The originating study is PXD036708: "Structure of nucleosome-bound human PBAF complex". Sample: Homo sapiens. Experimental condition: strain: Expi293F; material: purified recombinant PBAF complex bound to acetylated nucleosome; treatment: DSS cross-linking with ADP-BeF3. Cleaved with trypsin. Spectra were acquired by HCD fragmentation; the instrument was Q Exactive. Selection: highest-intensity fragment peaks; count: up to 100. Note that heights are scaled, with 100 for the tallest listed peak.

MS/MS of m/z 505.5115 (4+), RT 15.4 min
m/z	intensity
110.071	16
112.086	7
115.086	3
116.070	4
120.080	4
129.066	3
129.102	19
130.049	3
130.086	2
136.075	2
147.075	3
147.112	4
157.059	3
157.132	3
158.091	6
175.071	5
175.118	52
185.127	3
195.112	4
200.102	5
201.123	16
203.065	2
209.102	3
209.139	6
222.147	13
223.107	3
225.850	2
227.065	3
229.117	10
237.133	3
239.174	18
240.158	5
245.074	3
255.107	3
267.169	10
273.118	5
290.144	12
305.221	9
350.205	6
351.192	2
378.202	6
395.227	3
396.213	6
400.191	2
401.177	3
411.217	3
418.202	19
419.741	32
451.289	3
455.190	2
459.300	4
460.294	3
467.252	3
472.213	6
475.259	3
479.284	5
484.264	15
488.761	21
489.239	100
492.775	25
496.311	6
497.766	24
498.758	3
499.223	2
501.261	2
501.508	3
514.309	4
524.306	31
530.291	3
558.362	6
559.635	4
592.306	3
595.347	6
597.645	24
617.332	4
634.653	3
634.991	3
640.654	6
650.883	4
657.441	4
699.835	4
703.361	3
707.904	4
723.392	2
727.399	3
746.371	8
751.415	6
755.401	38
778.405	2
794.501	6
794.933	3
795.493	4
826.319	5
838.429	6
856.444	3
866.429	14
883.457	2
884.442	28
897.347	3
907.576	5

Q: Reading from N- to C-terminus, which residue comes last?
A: Arginine, i.e. R.

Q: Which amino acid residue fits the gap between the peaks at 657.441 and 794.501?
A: A difference of 137.060 is observed; it matches histidine (H), residue mass 137.059.

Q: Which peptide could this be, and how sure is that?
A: VEDSSSNGQAHIHVVGVKR, 0.99

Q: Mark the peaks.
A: 175.118 y1, 459.300 y4, 558.362 y5, 657.441 y6, 794.501 y7, 907.576 y8, 650.883 y12++, 707.904 y13++, 751.415 y14++, 794.933 y15++, 530.291 y15+++, 597.645 y17+++, 640.654 y18+++, 229.117 b2, 158.091 y1-NH3, 514.309 y9-NH3++, 201.123 a2, 501.261 parent-NH3++++, 110.071 imm. H, 112.086 imm. R-NH3, 501.508 parent-NH3++++ iso1

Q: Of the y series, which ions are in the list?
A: y1, y4, y5, y6, y7, y8, y12, y13, y14, y15, y17 and y18.